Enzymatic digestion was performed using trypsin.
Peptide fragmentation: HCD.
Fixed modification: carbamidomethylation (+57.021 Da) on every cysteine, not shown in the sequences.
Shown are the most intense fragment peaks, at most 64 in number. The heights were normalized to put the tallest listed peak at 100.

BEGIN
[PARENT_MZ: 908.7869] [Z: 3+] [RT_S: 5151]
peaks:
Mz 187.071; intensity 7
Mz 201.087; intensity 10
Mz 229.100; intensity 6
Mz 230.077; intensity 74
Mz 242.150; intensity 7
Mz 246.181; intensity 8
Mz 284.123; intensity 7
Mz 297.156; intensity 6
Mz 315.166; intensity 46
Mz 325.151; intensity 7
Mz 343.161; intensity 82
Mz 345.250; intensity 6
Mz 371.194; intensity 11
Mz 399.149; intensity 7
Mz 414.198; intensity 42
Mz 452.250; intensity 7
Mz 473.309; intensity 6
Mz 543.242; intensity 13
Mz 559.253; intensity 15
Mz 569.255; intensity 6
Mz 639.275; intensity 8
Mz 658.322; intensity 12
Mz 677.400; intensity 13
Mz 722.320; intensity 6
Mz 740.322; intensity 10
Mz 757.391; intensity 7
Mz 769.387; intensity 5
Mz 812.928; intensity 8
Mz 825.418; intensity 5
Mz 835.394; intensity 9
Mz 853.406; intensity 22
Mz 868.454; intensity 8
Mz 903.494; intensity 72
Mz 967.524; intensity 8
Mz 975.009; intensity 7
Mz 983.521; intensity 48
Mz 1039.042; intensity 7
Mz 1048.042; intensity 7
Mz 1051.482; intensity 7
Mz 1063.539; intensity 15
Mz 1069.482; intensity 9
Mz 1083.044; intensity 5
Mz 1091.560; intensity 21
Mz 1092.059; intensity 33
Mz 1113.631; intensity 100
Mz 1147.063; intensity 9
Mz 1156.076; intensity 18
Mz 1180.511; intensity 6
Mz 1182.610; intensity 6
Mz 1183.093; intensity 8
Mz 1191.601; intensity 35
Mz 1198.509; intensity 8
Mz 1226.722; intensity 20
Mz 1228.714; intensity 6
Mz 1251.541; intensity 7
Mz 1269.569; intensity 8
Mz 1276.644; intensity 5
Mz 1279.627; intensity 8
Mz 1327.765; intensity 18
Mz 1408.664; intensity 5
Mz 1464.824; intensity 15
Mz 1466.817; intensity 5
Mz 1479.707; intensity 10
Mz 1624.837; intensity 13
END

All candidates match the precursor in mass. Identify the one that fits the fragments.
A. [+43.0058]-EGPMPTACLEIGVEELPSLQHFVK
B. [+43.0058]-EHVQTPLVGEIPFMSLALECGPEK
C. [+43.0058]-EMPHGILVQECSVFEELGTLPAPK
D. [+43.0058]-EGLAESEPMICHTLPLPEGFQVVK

Final answer: D, [+43.0058]-EGLAESEPMICHTLPLPEGFQVVK.

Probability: 99%
Identified fragments:
  246.181 y2+
  345.250 y3+
  473.309 y4+
  677.400 y6+
  903.494 y8+
  452.250 y8++
  1113.631 y10+
  1226.722 y11+
  1327.765 y12+
  1464.824 y13+
  1624.837 y14+
  812.928 y14++
  983.521 y17++
  1048.042 y18++
  1091.560 y19++
  1156.076 y20++
  1191.601 y21++
  1276.644 y23++
  230.077 b2+
  343.161 b3+
  414.198 b4+
  543.242 b5+
  975.009 y17-NH3++
  1039.042 y18-H2O++
  1083.044 y19-NH3++
  1147.063 y20-H2O++
  1183.093 y21-NH3++
  325.151 b3-H2O+
  315.166 a3+
  187.071 int EG
  201.087 int AE
  229.100 int PM
  242.150 int GLA
  284.123 int PEG
  371.194 int GLAE
  559.253 int PEGFQ
  639.275 int PMICH
  658.322 int PEGFQV
  740.322 int PMICHT
  1092.059 y19++ M+1